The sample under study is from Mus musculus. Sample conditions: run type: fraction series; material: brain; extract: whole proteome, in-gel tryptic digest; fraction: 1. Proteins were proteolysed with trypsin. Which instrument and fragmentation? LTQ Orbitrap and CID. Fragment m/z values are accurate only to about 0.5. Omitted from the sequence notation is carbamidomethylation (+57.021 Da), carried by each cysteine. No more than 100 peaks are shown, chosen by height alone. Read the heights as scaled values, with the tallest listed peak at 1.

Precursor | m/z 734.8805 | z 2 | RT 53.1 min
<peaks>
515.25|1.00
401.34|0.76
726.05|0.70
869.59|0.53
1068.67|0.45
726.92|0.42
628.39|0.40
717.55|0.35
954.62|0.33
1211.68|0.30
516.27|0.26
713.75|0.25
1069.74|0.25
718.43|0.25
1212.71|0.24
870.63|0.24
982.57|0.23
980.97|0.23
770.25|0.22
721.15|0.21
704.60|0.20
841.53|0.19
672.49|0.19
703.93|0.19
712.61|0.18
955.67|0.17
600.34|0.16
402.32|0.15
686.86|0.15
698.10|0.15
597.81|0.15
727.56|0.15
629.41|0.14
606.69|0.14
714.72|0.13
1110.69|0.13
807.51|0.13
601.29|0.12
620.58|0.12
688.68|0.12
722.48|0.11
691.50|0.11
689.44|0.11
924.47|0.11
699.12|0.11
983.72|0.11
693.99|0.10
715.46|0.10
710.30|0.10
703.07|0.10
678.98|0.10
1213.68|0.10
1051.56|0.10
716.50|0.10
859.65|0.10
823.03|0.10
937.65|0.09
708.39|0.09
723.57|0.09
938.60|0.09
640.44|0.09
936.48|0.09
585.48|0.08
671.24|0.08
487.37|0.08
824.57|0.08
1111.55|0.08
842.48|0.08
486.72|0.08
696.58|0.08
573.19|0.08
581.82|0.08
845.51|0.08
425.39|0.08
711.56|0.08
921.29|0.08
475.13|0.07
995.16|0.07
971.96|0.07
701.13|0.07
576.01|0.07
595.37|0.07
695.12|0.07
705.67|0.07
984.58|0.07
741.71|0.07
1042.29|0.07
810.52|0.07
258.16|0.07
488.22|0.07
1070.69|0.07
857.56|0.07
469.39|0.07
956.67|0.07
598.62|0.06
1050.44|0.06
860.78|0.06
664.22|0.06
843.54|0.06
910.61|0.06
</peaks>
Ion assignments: 401.34 [y3] | 515.25 [y4] | 628.39 [y5] | 869.59 [y7] | 982.57 [y8] | 1110.69 [y9] | 1211.68 [y10] | 606.69 [y10^2+] | 258.16 [b2] | 487.37 [b4] | 600.34 [b5] | 841.53 [b7] | 954.62 [b8] | 1068.67 [b9] | 469.39 [b4-18] | 711.56 [b6-17] | 824.57 [b7-17] | 937.65 [b8-17] | 726.05 [precursor-18^2+] | 402.32 [y3 isotope] | 516.27 [y4 isotope] | 629.41 [y5 isotope] | 842.48 [b7 isotope] | 870.63 [y7 isotope] | 955.67 [b8 isotope] | 983.72 [y8 isotope] | 1069.74 [b9 isotope] | 1111.55 [y9 isotope] | 1212.71 [y10 isotope]
Best candidate: PCTQLQLLNPER [firm]
Molecular formula: C62H105N19O20S | Theoretical neutral mass: 1467.7504 Da | Error: -2.7 ppm | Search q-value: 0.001 | Species: Mus musculus | Observed mass: 1467.746 Da | Stretches of unproven order: P1-C2, Q6-L7, P10-R12